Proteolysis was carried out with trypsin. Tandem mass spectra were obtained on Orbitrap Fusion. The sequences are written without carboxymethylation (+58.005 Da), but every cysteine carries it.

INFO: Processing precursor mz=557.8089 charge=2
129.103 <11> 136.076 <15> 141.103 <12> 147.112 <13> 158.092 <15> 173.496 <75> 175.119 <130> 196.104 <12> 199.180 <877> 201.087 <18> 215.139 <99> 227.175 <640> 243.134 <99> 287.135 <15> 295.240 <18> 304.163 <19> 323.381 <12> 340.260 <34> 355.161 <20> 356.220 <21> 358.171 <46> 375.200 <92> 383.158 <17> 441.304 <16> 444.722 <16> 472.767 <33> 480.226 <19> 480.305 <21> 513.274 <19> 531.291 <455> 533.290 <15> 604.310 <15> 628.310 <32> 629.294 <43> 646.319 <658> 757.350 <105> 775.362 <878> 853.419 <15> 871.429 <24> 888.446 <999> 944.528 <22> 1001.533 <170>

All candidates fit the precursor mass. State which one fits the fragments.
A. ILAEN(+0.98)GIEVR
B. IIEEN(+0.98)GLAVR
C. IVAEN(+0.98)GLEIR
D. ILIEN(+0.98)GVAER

D

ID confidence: near certain
Fragment ions: y8+ (888.446) | y7+ (775.362) | a2+ (199.180) | y6+ (646.319) | b2+ (227.175) | y5+ (531.291) | y9+ (1001.533) | y1+ (175.119) | y7-H2O+ (757.350) | internal IE-CO (215.139) | internal IE (243.134) | y3+ (375.200) | y3-NH3+ (358.171) | y6-NH3+ (629.294) | b3+ (340.260) | y6-H2O+ (628.310) | y8-NH3+ (871.429) | internal LIE (356.220) | y5-H2O+ (513.274) | y2+ (304.163) | internal AE (201.087) | y8++ (444.722) | y1-NH3+ (158.092) | y2-NH3+ (287.135)